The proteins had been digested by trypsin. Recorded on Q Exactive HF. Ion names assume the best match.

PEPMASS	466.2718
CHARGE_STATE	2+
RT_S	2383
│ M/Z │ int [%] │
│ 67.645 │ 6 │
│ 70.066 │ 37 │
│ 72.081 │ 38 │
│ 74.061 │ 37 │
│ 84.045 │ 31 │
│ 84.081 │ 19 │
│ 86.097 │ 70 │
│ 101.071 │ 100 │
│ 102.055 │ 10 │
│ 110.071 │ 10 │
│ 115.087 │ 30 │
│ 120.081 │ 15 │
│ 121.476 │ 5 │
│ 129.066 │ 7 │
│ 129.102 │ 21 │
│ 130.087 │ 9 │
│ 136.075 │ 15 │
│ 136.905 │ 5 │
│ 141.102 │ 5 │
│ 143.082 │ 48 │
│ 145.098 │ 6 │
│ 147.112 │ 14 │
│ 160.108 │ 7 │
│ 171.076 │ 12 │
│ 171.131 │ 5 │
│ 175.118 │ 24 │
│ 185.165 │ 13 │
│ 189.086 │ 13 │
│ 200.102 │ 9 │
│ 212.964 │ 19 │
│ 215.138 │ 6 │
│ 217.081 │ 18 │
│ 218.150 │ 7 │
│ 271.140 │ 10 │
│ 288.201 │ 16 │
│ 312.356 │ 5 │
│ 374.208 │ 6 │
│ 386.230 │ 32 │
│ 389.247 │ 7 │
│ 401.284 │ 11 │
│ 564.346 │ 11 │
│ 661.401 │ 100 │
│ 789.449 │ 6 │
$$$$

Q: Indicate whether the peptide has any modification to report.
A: No.

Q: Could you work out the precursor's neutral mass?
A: Applying (m/z − 1.00728) × 2 yields 930.529 Da.

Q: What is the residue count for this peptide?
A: It has 8 residues.

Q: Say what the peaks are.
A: [(175.118, "y1 +R"), (288.201, "y2 +L"), (401.284, "y3 +L"), (564.346, "y4 +Y"), (661.401, "y5 +P"), (789.449, "y6 +Q"), (143.082, "b2 +AA"), (271.140, "b3 +Q"), (115.087, "a2"), (200.102, "int. AQ"), (374.208, "int. PYL"), (70.066, "imm(P)"), (84.045, "imm(Q-NH3)"), (86.097, "imm(L/I)"), (101.071, "imm(Q)"), (136.075, "imm(Y)")]

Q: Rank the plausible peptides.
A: AAQPYLLR
Match probability: 99%

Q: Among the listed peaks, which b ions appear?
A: b2 and b3.

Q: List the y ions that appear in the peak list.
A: y1, y2, y3, y4, y5 and y6.

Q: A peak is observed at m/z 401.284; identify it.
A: At m/z 401.284: y3, corresponding to the last 3 residues (LLR), charge 1+.

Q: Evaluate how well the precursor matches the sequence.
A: Error +0.4 ppm vs. calculated m/z 466.2716.